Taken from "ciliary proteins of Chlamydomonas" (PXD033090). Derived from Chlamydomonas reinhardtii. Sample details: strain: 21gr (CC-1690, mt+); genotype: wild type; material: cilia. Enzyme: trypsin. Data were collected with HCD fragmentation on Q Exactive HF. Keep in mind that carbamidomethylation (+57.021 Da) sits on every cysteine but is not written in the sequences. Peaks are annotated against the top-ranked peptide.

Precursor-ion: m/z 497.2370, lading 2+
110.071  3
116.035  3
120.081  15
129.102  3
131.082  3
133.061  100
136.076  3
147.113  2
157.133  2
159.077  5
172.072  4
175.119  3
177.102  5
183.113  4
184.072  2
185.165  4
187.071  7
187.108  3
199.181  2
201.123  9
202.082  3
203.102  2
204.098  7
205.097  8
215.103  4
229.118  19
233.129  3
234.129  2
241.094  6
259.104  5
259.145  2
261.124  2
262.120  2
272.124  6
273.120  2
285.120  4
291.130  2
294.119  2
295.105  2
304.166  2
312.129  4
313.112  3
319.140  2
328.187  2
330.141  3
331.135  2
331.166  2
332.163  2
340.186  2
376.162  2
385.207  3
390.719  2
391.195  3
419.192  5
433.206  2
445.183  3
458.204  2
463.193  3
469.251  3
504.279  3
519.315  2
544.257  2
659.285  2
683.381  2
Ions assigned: y1 = 133.061; y2 = 204.098; y3 = 291.130; b2 = 229.118; b3 = 328.187; b4 = 385.207; y1-NH3 = 116.035; y2-NH3 = 187.071; y3-H2O = 273.120; a2 = 201.123; internal-SA-CO = 131.082; internal-SA = 159.077; internal-GN = 172.072; internal-GF-CO = 177.102; internal-NS-H2O = 184.072; internal-DV-CO = 187.108; internal-NS = 202.082; internal-GF = 205.097; internal-DV = 215.103; internal-GNS-H2O = 241.094; internal-GNS = 259.104; internal-GFG = 262.120; internal-DVG = 272.124; internal-VGF = 304.166; internal-FGN = 319.140; internal-GNSA = 330.141; internal-GFGN = 376.162; internal-DVGF = 419.192; Imm-F = 120.081
Best match: IDVGFGNSAN
Match confidence: 99%
Alternative assignments: none close
Chemical formula: C42H64N12O16
Calculated monoisotopic mass: 992.4563 Da
Error: +3.1 ppm
Bond coverage: 6 of 9
Measured neutral mass: 992.459 Da
Cleavage: one end was not made by the enzyme